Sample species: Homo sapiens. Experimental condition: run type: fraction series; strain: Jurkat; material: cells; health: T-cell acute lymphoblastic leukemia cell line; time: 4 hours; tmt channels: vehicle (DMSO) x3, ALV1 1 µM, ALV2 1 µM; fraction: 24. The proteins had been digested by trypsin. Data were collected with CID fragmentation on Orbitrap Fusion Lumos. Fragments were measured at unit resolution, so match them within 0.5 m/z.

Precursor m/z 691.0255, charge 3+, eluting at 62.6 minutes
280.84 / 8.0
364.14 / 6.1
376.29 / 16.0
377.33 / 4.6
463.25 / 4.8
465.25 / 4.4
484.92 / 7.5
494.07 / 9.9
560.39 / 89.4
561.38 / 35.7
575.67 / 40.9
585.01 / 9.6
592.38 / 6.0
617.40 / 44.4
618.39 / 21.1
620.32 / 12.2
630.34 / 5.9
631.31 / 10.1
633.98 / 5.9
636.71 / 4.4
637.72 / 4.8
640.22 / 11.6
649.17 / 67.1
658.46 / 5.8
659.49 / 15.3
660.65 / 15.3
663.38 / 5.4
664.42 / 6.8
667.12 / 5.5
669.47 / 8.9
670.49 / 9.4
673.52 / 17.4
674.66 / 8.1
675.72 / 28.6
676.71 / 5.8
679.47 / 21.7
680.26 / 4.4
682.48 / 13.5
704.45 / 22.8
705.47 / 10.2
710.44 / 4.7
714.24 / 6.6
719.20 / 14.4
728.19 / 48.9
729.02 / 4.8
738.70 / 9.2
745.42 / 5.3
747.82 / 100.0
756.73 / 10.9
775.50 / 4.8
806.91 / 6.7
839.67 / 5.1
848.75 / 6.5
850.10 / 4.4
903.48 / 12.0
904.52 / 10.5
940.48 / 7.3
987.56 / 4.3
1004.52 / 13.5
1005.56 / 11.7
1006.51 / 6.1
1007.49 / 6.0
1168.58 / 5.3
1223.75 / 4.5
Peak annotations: y1 (376.29) | y2 (463.25) | y3 (560.39) | y3++ (280.84) | y4 (617.40) | y5 (704.45) | y6 (775.50) | y7 (904.52) | y9 (1168.58) | y9++ (585.01) | b4 (630.34) | b5 (745.42) | b7 (903.48) | b8 (1004.52) | b10++ (649.17) | b12++ (728.19) | b13++ (756.73) | b8-H2O++ (494.07) | b13-H2O++ or b13-NH3++ (747.82) | y1 13C (377.33) | y3 13C (561.38) | y4 13C (618.39) | y5 13C (705.47)
Leading candidate: [+229.1629]-SVDVDGTTYEASGPSK[+229.1629]
Match probability: 99%
Mods: a TMT 6/10/11-plex tag on the N-terminus and a TMT 6/10/11-plex tag on K16
Theoretical neutral mass: 2070.0523 Da
Matched intensity: 59%
Bond coverage: 11 of 15
Protein: Spermatid perinuclear RNA-binding protein (STRBP, Q96SI9)
Neutral mass: 2070.055 Da
Order taken from the database: S1-V4, G6-T7